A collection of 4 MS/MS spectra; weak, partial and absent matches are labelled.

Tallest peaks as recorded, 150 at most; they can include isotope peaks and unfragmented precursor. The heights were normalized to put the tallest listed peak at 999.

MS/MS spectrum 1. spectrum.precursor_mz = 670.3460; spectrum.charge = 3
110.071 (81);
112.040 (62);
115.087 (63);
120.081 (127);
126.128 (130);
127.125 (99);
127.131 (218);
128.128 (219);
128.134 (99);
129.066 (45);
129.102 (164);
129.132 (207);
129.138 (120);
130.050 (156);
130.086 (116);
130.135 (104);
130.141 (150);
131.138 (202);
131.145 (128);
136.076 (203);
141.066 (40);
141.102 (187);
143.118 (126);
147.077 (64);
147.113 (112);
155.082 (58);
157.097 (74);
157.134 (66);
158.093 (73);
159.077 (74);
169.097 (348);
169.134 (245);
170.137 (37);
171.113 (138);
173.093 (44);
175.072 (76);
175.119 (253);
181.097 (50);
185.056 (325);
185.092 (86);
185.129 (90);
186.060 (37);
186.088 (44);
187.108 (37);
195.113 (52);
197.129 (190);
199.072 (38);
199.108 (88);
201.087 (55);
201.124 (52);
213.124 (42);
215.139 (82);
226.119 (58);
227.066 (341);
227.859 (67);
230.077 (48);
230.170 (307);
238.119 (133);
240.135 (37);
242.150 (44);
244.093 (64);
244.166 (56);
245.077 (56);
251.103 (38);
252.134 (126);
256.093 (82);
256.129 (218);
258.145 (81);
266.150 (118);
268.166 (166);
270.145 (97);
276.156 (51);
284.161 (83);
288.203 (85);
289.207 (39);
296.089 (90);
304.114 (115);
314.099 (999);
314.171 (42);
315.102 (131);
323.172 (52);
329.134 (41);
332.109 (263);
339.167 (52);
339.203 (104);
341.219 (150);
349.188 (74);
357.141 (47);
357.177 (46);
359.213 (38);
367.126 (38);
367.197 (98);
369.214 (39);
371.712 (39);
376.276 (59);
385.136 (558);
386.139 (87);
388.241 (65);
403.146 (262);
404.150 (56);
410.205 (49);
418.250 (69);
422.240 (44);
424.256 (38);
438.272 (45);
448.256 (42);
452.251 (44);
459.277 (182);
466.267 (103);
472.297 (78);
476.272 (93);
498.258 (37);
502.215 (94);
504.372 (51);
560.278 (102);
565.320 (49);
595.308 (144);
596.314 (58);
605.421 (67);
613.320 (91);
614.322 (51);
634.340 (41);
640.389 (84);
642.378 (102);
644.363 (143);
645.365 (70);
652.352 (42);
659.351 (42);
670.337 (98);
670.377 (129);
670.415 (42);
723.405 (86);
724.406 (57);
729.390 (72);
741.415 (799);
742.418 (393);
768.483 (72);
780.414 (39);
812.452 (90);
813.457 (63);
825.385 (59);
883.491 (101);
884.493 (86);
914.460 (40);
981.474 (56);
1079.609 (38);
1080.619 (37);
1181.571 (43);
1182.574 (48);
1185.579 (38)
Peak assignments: none made
Peptide matches: not identified

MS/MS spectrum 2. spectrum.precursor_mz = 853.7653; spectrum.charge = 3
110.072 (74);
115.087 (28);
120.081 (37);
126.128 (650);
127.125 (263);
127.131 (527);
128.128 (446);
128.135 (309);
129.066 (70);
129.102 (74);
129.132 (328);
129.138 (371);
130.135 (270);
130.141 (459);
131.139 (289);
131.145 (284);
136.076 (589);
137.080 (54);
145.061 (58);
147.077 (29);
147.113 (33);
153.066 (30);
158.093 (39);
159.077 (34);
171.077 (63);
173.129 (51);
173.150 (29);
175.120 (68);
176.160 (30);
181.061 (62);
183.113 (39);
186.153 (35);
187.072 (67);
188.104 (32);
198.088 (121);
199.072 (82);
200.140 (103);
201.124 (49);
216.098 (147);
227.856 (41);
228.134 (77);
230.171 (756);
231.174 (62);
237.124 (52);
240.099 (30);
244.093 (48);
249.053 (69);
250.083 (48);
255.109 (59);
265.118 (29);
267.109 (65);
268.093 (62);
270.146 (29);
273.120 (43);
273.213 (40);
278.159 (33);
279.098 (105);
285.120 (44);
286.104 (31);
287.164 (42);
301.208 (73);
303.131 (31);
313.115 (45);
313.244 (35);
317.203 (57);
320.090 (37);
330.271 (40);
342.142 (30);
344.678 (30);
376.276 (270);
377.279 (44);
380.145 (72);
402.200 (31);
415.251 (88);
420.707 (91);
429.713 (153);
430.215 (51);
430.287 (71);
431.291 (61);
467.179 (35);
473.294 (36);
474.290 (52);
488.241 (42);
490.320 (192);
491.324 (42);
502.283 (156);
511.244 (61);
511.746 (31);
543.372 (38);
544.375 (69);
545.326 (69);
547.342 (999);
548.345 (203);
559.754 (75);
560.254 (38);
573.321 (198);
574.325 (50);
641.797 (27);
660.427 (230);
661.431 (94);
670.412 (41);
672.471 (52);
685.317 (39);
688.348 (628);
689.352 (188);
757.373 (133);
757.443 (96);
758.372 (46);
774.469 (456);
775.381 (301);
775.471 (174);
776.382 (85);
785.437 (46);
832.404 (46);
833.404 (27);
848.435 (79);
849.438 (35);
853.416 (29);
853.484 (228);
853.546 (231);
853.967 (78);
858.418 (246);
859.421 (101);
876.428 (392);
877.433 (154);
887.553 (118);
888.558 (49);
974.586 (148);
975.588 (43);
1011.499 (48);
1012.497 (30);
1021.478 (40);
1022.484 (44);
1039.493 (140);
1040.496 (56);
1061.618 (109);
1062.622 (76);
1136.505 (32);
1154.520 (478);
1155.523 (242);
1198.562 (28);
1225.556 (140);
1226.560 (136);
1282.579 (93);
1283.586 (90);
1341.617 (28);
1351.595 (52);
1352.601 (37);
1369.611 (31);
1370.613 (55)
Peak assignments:
y1 376.276
y2 490.320
y3 547.342
y4 660.427
y5 774.469
y6 887.553
y7 974.586
y8 1061.618
b1 301.208
b2 415.251
b3 502.283
b4 573.321
b5 688.348
b6 775.381
b7 876.428
b8 1039.493
b9 1154.520
b10 1225.556
b11 1282.579
b12 1369.611
y2-NH3 473.294
y5-NH3 757.443
b6-H2O 757.373
b7-H2O 858.418
b8-H2O 1021.478
b9-H2O 1136.505
b12-H2O 1351.595
a1 273.213
a3 474.290
a4 545.326
a7 848.435
a8 1011.499
a12 1341.617
int. AG 129.066
int. GS 145.061
int. SA 159.077
int. SI-CO 173.129
int. SI-H2O 183.113
int. AD 187.072
int. SQ-CO 188.104
int. SQ-H2O 198.088
int. IN-CO 200.140
int. SI 201.124
int. SQ 216.098
int. IN 228.134
int. TY-CO 237.124
int. DAG 244.093
int. NSA-H2O 255.109
int. TY 265.118
int. NSA 273.120
int. YD 279.098
int. SQS-H2O 285.120
int. SQS 303.131
int. TYD 380.145
int. SSIN 402.200
int. DSTY 467.179
Y immonium 136.076
cleaved tag 230.171
reporter 126.128
reporter 127.125
reporter 127.131
reporter 128.128
reporter 128.135
reporter 129.132
reporter 129.138
reporter 130.135
reporter 130.141
reporter 131.139
reporter 131.145
Y immonium M+1 137.080
cleaved tag M+1 231.174
y1 M+1 377.279
y2 M+1 491.324
y3 M+1 548.345
b4 M+1 574.325
y4 M+1 661.431
b5 M+1 689.352
b6-H2O M+1 758.372
y5 M+1 775.471
b6 M+1 776.382
a7 M+1 849.438
b7-H2O M+1 859.421
b7 M+1 877.433
y6 M+1 888.558
y7 M+1 975.588
a8 M+1 1012.497
b8-H2O M+1 1022.484
b8 M+1 1040.496
y8 M+1 1062.622
b9 M+1 1155.523
b10 M+1 1226.560
b11 M+1 1283.586
b12-H2O M+1 1352.601
b12 M+1 1370.613
Peptide matches:
  [+229.1629]-ANSADSTYDAGSQSSINIGNK[+229.1629] isolated at M+1, probability 0.99
Molecular formula: C100[13C]8H174N28[15N]2O41
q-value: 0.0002
Organism: Drosophila melanogaster
Order not shown by the fragments: none

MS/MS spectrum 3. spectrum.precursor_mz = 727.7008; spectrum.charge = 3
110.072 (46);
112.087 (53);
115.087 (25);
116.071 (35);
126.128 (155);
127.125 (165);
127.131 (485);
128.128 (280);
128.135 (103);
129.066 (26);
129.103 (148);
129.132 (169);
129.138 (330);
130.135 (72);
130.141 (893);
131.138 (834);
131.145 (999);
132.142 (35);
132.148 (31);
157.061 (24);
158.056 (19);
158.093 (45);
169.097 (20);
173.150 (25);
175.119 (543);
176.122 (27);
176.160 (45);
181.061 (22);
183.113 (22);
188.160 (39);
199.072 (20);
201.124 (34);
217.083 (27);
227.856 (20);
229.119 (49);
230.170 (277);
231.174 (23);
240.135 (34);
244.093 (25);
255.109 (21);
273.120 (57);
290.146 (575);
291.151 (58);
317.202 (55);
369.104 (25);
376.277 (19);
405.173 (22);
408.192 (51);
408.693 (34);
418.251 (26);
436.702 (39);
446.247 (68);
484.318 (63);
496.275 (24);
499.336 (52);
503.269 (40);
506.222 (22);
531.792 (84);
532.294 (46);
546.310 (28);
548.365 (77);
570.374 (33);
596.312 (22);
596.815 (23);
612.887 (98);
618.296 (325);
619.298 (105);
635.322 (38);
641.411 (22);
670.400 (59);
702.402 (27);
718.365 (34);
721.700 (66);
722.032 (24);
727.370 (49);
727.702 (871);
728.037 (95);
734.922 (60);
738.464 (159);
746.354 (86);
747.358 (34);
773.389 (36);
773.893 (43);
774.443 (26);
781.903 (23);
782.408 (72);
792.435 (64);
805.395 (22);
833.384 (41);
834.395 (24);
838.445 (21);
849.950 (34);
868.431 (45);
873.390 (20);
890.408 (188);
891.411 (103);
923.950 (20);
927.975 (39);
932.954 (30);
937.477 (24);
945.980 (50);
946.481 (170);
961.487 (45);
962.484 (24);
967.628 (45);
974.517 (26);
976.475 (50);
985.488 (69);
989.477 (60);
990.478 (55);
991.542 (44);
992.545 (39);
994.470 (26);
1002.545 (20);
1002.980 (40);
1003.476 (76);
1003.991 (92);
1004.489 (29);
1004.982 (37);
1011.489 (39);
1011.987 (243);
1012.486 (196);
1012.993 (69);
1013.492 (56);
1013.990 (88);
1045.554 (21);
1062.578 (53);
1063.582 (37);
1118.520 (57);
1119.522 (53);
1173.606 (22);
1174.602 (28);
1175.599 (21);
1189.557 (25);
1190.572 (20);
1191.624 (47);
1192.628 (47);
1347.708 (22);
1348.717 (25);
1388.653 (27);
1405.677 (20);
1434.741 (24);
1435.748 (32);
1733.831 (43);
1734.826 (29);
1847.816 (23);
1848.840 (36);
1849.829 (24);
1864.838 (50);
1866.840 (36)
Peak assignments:
y1 175.119
y2 290.146
y3 405.173
y4 506.222
y7 991.542
y7++ 496.275
y8 1062.578
y8++ 531.792
y9 1191.624
y9++ 596.312
y11 1347.708
y12 1434.741
y13++ 781.903
b1 317.202
b2 446.247
b3 503.269
b4 618.296
b5 746.354
b6 833.384
b7 890.408
b8 989.477
b9 1118.520
b10 1189.557
b15++ 945.980
y1-NH3 158.093
y2-NH3 273.120
y7-NH3 974.517
y8-NH3 1045.554
y9-H2O 1173.606
y9-NH3 1174.602
y13-NH3++ 773.389
b7-NH3 873.390
a2 418.251
a6 805.395
a8 961.487
prec-NH3+++ 721.700
prec+++ 727.370
int. AG 129.066
int. TD-H2O 199.072
int. VE-CO 201.124
int. TD 217.083
int. VE 229.119
int. DQ 244.093
R-NH3 immonium 112.087
cleaved tag 230.170
reporter 126.128
reporter 127.125
reporter 127.131
reporter 128.128
reporter 128.135
reporter 129.132
reporter 129.138
reporter 130.135
reporter 130.141
reporter 131.138
reporter 131.145
reporter M+1 132.142
reporter M+1 132.148
y1 M+1 176.122
cleaved tag M+1 231.174
y2 M+1 291.151
y8++ M+1 532.294
y9++ M+1 596.815
b4 M+1 619.298
prec-NH3+++ M+1 722.032
prec+++ M+1 727.702
prec+++ M+2 728.037
b5 M+1 747.358
y13-NH3++ M+1 773.893
y13++ M+1 782.408
b7 M+1 891.411
b15++ M+1 946.481
a8 M+1 962.484
b8 M+1 990.478
y7 M+1 992.545
y8 M+1 1063.582
b9 M+1 1119.522
y9-NH3 M+1 1175.599
y9 M+1 1192.628
y11 M+1 1348.717
y12 M+1 1435.748
Peptide matches:
  [+229.1629]-SEGDQSGVEAGAK[+229.1629]TDDR isolated at M+1, probability 0.99
Molecular formula: C82[13C]8H148N24[15N]2O36
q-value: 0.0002
Organism: Drosophila melanogaster
Order not shown by the fragments: G11-K13

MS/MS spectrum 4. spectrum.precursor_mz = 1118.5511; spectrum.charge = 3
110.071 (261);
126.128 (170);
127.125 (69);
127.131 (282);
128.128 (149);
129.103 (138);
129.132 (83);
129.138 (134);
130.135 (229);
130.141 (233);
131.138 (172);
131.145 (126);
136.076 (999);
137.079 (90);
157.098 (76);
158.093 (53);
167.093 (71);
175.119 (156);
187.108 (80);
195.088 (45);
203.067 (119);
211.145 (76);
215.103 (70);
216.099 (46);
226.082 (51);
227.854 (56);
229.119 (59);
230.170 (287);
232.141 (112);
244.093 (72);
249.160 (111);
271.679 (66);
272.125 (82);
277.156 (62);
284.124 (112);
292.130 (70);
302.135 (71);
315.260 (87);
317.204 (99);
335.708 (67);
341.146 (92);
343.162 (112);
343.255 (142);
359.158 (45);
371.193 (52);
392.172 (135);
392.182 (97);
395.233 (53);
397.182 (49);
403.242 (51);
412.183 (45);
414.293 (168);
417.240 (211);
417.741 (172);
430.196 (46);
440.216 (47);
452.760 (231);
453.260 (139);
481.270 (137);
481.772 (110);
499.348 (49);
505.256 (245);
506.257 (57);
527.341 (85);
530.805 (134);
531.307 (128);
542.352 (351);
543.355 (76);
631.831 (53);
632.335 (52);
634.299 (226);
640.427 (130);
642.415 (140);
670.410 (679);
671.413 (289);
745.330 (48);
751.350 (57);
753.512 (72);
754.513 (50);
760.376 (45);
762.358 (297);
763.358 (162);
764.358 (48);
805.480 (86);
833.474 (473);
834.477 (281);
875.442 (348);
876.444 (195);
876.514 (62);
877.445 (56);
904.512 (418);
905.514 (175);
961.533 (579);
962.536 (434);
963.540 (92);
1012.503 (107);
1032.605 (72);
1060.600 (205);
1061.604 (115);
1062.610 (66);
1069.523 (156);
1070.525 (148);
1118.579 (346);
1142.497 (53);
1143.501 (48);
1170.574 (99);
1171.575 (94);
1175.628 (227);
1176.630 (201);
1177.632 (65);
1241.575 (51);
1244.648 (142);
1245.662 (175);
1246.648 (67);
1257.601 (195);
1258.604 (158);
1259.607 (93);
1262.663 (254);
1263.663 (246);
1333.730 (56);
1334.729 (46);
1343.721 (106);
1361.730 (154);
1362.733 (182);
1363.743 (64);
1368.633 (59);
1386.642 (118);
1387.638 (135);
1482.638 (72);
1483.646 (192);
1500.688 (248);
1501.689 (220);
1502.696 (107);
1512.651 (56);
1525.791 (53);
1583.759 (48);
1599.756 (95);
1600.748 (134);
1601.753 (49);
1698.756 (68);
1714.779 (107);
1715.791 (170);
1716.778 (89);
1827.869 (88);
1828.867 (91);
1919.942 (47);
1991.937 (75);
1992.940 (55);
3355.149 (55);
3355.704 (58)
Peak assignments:
y1 175.119
y2 232.141
y3 392.172
y4 505.256
y5 634.299
y6 762.358
y7 875.442
y8 1012.503
y9 1069.523
y10 1170.574
y11 1257.601
y12 1386.642
y13 1500.688
y14 1599.756
y15 1714.779
y16 1827.869
b1 343.255
b2 414.293
b3 542.352
b4 670.410
b5 833.474
b6 904.512
b7 961.533
b8 1060.600
b9 1175.628
b10 1262.663
b11 1361.730
y1-NH3 158.093
y6-NH3 745.330
y12-H2O 1368.633
b10-H2O 1244.648
b11-H2O 1343.721
a1 315.260
a4 642.415
a5 805.480
a6 876.514
a8 1032.605
a11 1333.730
int. GV-CO 129.103
int. GV 157.098
int. GH-CO 167.093
int. SV 187.108
int. GH 195.088
int. DS 203.067
int. VD 215.103
int. NE-CO 216.099
int. NE-H2O 226.082
int. LD 229.119
int. NE 244.093
int. YL-CO 249.160
int. GVD 272.125
int. YL 277.156
int. VDS-H2O 284.124
int. QY 292.130
int. VDS 302.135
int. VNE 343.162
int. GVDS 359.158
int. LQE 371.193
int. YLD 392.182
int. VNES 430.196
H immonium 110.071
Y immonium 136.076
cleaved tag 230.170
reporter 126.128
reporter 127.125
reporter 127.131
reporter 128.128
reporter 129.132
reporter 129.138
reporter 130.135
reporter 130.141
reporter 131.138
reporter 131.145
Y immonium M+1 137.079
y4 M+1 506.257
b3 M+1 543.355
b4 M+1 671.413
y6 M+1 763.358
y6 M+2 764.358
b5 M+1 834.477
y7 M+1 876.444
y7 M+2 877.445
b6 M+1 905.514
b7 M+1 962.536
b7 M+2 963.540
b8 M+1 1061.604
b8 M+2 1062.610
y9 M+1 1070.525
y10 M+1 1171.575
b9 M+1 1176.630
b9 M+2 1177.632
b10-H2O M+1 1245.662
y11 M+1 1258.604
y11 M+2 1259.607
b10 M+1 1263.663
a11 M+1 1334.729
b11 M+1 1362.733
b11 M+2 1363.743
y12 M+1 1387.638
y13 M+1 1501.689
y13 M+2 1502.696
y14 M+1 1600.748
y14 M+2 1601.753
y15 M+1 1715.791
y16 M+1 1828.867
Peptide matches:
  [+229.1629]-LAQQYAGVDSVYLDVNESTGHLQELC[+57.0215]GR isolated at M+2, probability 0.85
  [+229.1629]-LAQQYAGVDSVYLDVN[+0.9840]ESTGHLQELC[+57.0215]GR isolated at M+1, probability 0.10
Molecular formula: C141[13C]4H228N39[15N]O49S
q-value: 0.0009
Order not shown by the fragments: none

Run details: Derived from Drosophila melanogaster. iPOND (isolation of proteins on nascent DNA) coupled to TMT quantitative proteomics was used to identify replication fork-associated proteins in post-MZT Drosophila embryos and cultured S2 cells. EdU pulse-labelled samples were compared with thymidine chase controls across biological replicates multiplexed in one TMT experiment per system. The peptides result from digestion with trypsin. Fragmentation = HCD.